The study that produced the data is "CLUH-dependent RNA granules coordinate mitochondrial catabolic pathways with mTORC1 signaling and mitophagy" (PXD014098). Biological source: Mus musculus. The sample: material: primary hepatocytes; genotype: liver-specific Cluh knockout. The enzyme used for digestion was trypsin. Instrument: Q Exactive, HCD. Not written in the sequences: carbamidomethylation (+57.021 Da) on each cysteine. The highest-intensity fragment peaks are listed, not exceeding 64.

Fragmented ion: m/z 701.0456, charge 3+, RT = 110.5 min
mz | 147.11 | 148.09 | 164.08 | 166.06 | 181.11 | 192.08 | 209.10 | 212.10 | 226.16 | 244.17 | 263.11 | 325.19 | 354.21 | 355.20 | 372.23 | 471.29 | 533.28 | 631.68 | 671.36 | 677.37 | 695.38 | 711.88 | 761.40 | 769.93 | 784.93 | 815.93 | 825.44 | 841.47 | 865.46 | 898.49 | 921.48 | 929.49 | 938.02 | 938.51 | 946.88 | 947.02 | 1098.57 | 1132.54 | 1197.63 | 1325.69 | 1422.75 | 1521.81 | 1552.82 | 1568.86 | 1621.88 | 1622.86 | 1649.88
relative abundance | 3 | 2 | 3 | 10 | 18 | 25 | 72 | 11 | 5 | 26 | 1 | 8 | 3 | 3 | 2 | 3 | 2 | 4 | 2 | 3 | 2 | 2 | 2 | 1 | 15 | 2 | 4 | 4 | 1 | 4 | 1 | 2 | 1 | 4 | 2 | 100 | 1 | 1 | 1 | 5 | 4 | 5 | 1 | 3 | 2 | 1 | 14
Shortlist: {"AHPNLPILIRECSEVQPK": 0.99}
Mass error: -0.0 ppm
Explained intensity: 77%
Source protein: NADH dehydrogenase [ubiquinone] 1 alpha subcomplex subunit 2 (Ndufa2, Q9CQ75)
Protein's organism: Mus musculus
Neutral mass: 2100.115 Da
Peaks accounted for:
y1 147.11
a2 181.11
b2 209.10
int. PN 212.10
y2-H2O 226.16
y2 244.17
int. PNL 325.19
y3-H2O 354.21
y3-NH3 355.20
y3 372.23
y4 471.29
b5 533.28
y16^3 631.68
y17^3 677.37
precursor-NH3^3 695.38
y13^2 784.93
b14^2 815.93
y14^2 841.47
b15^2 865.46
y15^2 898.49
b16^2 929.49
y16-H2O^2 938.02
y16-NH3^2 938.51
y16^2 947.02
y9 1132.54
y13 1568.86